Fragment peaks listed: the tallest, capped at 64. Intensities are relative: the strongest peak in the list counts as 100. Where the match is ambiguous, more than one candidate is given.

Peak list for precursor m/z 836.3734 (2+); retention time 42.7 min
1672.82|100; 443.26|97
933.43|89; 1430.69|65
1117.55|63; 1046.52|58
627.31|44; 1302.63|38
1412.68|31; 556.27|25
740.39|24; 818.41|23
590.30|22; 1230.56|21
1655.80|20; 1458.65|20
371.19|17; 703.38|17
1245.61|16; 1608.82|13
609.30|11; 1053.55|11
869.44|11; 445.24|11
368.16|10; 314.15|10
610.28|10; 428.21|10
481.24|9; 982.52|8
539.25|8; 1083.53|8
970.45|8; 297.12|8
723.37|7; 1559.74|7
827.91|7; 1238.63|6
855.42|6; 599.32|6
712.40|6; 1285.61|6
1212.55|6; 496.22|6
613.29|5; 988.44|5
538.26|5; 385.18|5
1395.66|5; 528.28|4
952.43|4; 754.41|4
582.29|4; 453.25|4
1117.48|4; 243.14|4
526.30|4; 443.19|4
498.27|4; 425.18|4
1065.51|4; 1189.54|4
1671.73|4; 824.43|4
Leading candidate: ATM(+15.99)YSYDSASIQYR
P(correct): 0.60
Other contenders: something else [0.40]
Neutral mass: 1670.732 Da
Explained peaks: 824.43 is y7, 1189.54 is y10, 1671.73 is p

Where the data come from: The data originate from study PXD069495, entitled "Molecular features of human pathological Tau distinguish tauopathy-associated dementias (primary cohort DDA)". Species sampled: Homo sapiens. Experimental condition: material: cerebral cortex; clinical group: chronic traumatic encephalopathy; extract: sarkosyl-insoluble fraction. Digestion was done with trypsin. MS/MS acquired on timsTOF Pro.